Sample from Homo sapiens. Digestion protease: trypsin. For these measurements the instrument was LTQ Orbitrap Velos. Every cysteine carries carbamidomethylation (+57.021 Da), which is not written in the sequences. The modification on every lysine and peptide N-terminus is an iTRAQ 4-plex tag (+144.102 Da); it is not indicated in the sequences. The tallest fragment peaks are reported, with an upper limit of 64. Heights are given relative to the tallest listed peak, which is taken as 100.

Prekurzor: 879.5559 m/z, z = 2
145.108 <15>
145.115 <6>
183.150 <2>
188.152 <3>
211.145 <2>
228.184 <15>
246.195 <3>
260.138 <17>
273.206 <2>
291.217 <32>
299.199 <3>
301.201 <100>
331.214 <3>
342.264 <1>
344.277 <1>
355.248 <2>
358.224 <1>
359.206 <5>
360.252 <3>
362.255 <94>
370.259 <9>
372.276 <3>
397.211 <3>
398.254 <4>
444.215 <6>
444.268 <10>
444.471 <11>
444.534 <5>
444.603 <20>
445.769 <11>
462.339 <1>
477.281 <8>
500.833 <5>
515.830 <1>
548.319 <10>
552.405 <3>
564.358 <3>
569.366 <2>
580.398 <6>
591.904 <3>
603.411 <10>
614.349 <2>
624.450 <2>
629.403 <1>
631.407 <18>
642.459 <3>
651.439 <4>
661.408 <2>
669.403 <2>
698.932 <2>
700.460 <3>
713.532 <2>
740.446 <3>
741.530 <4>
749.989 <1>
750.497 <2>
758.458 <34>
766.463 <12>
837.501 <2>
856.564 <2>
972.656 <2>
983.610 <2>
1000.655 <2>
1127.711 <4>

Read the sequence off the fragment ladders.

With a charge of 2+, the precursor at m/z 879.5559 amounts to 1757.097 Da as a neutral molecule.

y series from the C-terminal end, starting value H2O + H+ (19.018):
y1 291.217: +272.199 = K(+144.10)
y2 362.255: +71.038 = A
y3 477.281: +115.026 = D
y4 548.319: +71.038 = A
y5 661.408: +113.089 = L/I
y6 758.458: +97.050 = P
y8 1127.711: +369.253 = a gap (could be K(+144.10) + P, in either order)
Subtracting the last y ion from MH+: 630.39 = a gap that this step does not resolve

b series | from N-terminus | start H+ (1.007):
b1 260.138: +259.131 = D with the terminal +144.10
b2 359.206: +99.068 = V
b3 631.407: +272.201 = K(+144.10)
b5 1000.655: +369.248 = a gap (could be K(+144.10) + P, in either order)

That gives DVK{369.248}PLADAK; these steps do not settle the rest. Read L as L or I.

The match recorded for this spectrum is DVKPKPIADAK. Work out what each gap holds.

The gap of 369.248 is PK[iTRAQ4plex], calculated 369.250.
Total: 1757.090 Da calculated, 1757.097 Da from the precursor.

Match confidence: confident
Annotated peaks: 291.217 (y1), 362.255 (y2), 477.281 (y3), 548.319 (y4), 661.408 (y5), 758.458 (y6), 515.830 (y7(2+)), 1127.711 (y8), 564.358 (y8(2+)), 700.460 (y9(2+)), 749.989 (y10(2+)), 260.138 (b1), 359.206 (b2), 631.407 (b3), 1000.655 (b5), 500.833 (b5(2+)), 698.932 (b9(2+)), 273.206 (y1-H2O), 740.446 (y6-H2O), 331.214 (a2), 603.411 (a3), 972.656 (a5), 183.150 (int PI-CO), 211.145 (int PI), 342.264 (int KP-CO), 344.277 (int VK-CO), 370.259 (int KP), 372.276 (int VK), 397.211 (int PIAD), 580.398 (int PKPI), 642.459 (int KPK), 651.439 (int PKPIA), 741.530 (int VKPK), 766.463 (int PKPIAD), 750.497 (y10(2+) isotope)